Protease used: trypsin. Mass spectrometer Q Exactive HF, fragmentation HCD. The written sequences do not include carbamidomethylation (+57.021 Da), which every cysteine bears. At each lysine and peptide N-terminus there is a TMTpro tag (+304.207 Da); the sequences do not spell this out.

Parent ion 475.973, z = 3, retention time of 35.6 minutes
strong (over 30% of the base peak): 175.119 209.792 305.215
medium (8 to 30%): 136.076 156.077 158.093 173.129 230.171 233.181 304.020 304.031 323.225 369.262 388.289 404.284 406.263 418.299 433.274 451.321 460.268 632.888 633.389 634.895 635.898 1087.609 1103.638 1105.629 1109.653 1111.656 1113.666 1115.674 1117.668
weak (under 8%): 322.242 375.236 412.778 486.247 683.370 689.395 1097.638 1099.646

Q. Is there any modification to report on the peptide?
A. None.

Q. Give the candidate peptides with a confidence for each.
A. KSQVSIR
P(correct): 0.95
Close rivals: none

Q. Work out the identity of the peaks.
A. 158.093 (y1-NH3), 175.119 (y1), 305.215 (cleaved tag), 369.262 (b1^2+), 375.236 (y3), 412.778 (b2^2+), 689.395 (y6)

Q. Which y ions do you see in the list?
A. y1, y3 and y6.